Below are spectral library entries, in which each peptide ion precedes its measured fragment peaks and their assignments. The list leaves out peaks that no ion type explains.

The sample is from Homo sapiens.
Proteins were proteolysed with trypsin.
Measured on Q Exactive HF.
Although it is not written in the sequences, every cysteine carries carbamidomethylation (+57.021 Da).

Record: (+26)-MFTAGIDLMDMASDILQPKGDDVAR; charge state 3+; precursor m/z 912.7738
104.054 3 M immonium
130.069 70 a1+
158.064 8 b1+
175.120 8 y1+
201.123 3 ID-CO internal
229.118 7 ID internal
230.114 8 TAG internal
247.075 3 MD internal
277.137 64 a2+
286.139 8 GID internal
305.132 57 b2+
345.225 17 y3+
357.178 3 AGID internal
360.161 6 DLM internal
388.169 29 b3-H2O+
406.179 36 b3+
429.229 2 y8++
459.206 16 b4-H2O+
460.256 15 y4+
475.183 7 DLMD internal
477.216 10 b4+
484.250 3 y9-H2O++
516.226 7 b5-H2O+
534.239 28 b5+
575.276 3 y5+
606.344 3 y11++
632.300 13 y6+
707.372 4 y13++
742.888 6 y14++
760.395 3 y7+
762.346 6 b7+
808.407 9 y15++
857.446 100 y8+
865.916 10 y16++
931.443 12 y17++
967.495 3 y9-H2O+
968.486 13 y9-NH3+
985.495 14 y9+
987.981 9 y18++
988.471 3 b9-H2O+
1045.502 7 y19++
1098.586 24 y10+
1130.553 6 y21++
1166.073 6 y22++
1211.673 15 y11+
1216.590 6 y23++
1326.693 10 y12+
1413.718 17 y13+
1484.770 14 y14+
1615.793 3 y15+
1730.812 8 y16+
1861.878 3 y17+
Probability: 0.90

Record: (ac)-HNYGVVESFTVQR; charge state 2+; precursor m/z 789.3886
120.081 3 F immonium
136.076 5 Y immonium
152.082 100 a1+
175.119 18 y1+
180.076 5 b1+
228.133 3 VQ internal
266.125 5 a2+
276.109 17 b2-H2O+
277.093 6 b2-NH3+
278.114 5 NY internal
286.150 5 y2-NH3+
294.120 42 b2+
335.134 4 NYG internal
439.172 22 b3-H2O+
440.157 4 b3-NH3+
496.198 4 b4-H2O+
514.208 3 b4+
595.258 5 b5-H2O+
613.266 5 b5+
694.329 4 b6-H2O+
737.396 13 y6+
780.384 32 parent-H2O++
780.882 44 parent-NH3++
866.430 20 y7+
965.514 26 y8+
1064.562 7 y9+
1121.586 22 y10+
1284.656 32 y11+
1398.691 20 y12+
Probability: 0.85